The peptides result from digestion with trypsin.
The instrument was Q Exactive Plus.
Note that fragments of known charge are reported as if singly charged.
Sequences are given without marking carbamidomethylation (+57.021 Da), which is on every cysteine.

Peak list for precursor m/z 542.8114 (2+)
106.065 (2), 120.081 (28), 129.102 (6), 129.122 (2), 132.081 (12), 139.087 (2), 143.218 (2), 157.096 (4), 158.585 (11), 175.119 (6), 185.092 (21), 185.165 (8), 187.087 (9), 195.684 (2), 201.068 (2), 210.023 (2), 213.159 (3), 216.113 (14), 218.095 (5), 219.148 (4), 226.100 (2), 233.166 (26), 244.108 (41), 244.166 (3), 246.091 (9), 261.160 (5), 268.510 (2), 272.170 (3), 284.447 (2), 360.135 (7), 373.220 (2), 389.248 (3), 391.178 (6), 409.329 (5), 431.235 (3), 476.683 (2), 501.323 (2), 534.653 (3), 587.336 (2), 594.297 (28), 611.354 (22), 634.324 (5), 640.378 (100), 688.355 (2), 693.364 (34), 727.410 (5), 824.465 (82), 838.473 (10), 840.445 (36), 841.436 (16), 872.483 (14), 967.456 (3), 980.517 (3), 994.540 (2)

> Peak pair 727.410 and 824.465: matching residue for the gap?
The residue matching the gap of 97.055 is proline (P), residue mass 97.053.

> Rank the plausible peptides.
{"LFPSPGLPTR": "99%"}

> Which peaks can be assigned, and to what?
120.081 F immonium; 157.096 internal PS-CO; 175.119 y1; 185.092 internal PS; 233.166 a2; 261.160 b2; 272.170 y5++; 373.220 y3; 640.378 y6; 727.410 y7; 824.465 y8

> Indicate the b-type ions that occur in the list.
b2.